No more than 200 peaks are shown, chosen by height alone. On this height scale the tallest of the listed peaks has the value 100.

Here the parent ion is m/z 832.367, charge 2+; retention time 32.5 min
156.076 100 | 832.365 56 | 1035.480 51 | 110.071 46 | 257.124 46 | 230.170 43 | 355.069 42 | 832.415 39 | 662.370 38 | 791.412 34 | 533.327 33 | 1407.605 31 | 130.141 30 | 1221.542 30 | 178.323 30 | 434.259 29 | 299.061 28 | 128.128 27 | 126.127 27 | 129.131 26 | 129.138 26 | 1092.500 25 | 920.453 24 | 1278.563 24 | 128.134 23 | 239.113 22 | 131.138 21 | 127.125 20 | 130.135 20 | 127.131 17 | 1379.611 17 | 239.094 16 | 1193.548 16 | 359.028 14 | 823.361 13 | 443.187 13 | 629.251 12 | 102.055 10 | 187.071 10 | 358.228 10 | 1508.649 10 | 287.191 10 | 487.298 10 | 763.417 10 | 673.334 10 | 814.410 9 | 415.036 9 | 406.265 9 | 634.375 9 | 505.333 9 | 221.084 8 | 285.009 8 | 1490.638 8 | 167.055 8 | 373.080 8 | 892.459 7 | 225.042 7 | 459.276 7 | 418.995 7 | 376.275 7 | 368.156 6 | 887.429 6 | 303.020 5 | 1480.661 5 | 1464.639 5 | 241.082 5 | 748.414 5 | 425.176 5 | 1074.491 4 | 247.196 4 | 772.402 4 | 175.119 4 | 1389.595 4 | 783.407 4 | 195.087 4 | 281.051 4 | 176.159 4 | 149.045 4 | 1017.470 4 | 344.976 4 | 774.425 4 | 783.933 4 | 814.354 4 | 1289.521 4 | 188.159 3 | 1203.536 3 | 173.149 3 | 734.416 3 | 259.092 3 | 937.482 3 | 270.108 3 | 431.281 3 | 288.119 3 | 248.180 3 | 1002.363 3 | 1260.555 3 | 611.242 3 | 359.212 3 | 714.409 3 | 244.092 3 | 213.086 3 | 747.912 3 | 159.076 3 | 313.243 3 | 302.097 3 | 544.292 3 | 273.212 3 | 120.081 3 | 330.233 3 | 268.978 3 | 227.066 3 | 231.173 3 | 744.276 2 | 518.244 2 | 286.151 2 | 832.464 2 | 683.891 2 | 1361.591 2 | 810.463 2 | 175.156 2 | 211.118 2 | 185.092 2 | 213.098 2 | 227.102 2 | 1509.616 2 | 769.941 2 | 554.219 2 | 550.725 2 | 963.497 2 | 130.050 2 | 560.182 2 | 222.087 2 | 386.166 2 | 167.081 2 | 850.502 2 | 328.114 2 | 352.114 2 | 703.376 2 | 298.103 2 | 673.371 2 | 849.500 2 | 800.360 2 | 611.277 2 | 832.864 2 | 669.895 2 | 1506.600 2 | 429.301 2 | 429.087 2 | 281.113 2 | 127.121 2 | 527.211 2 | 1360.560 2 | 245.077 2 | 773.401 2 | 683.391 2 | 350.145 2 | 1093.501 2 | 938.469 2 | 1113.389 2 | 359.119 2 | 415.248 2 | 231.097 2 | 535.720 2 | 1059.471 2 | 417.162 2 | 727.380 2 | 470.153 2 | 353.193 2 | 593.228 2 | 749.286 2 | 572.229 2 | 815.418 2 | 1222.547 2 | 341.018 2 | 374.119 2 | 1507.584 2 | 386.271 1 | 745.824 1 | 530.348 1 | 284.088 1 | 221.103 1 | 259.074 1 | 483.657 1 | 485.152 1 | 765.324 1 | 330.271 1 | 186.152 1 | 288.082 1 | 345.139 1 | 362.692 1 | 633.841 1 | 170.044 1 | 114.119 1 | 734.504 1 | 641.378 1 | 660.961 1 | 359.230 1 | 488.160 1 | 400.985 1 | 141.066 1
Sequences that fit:
1. [TMT6plex]-GFVEEEDGEGETH (99%)
Chemical formula: C67[13C]4H103N16[15N]O29; Calculated monoisotopic mass: 1662.7212 Da; Explained intensity: 69%; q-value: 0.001; Source protein: Synemin (Synm, Q70IV5); Taxon: Mus musculus; Stretches of unproven order: none
Annotated peaks: immonium E = 102.055 | immonium H = 110.071 | immonium F = 120.081 | tag reporter = 126.127 | tag reporter = 127.121 | tag reporter = 127.125 | tag reporter = 127.131 | tag reporter = 128.128 | tag reporter = 128.134 | tag reporter = 129.131 | tag reporter = 129.138 | tag reporter = 130.135 | tag reporter = 130.141 | tag reporter = 131.138 | y1 = 156.076 | internal-GE-CO = 159.076 | internal-GE = 187.071 | internal-ET-H2O = 213.086 | internal-ED-H2O = 227.066 | whole tag = 230.170 | internal-ET = 231.097 | whole tag M+1 = 231.173 | y2-H2O = 239.113 | internal-EE-H2O = 241.082 | internal-GEG = 244.092 | internal-ED = 245.077 | y2 = 257.124 | internal-EE = 259.092 | internal-GET-H2O = 270.108 | internal-EDG-H2O = 284.088 | b1 = 287.191 | internal-GET = 288.119 | internal-EDG = 302.097 | internal-DGEG = 359.119 | y3-H2O = 368.156 | internal-EED = 374.119 | y3 = 386.166 | a2 = 406.265 | internal-EGET = 417.162 | y4-H2O = 425.176 | b2 = 434.259 | y4 = 443.187 | a3 = 505.333 | b3 = 533.327 | y5-H2O = 554.219 | y5 = 572.229 | y6-H2O = 611.242 | y6 = 629.251 | a4 = 634.375 | b4 = 662.370 | y7 = 744.276 | a5 = 763.417 | b5 = 791.412 | parent-H2O 2+ = 823.361 | parent 2+ = 832.365 | parent 2+ M+1 = 832.864 | a6 = 892.459 | b6 = 920.453 | y9 = 1002.363 | b7-H2O = 1017.470 | b7 = 1035.480 | b8-H2O = 1074.491 | b8 = 1092.500 | b8 M+1 = 1093.501 | y10-H2O = 1113.389 | a9 = 1193.548 | b9-H2O = 1203.536 | b9 = 1221.542 | b9 M+1 = 1222.547 | b10-H2O = 1260.555 | b10 = 1278.563 | a11 = 1379.611 | b11-H2O = 1389.595 | b11 = 1407.605 | a12 = 1480.661 | b12-H2O = 1490.638 | b12 = 1508.649

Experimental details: Species of origin: Mus musculus. Sample details: strain: C57BL/6J; material: quadriceps muscle; extract: TiO2 phosphopeptide enrichment (acetyl-lysine flow-through); sex: female; mixed groups: young, aged, aged + Corylin, pooled reference. The protein sample was treated with trypsin for digestion. The peptides were measured on Orbitrap Fusion Lumos.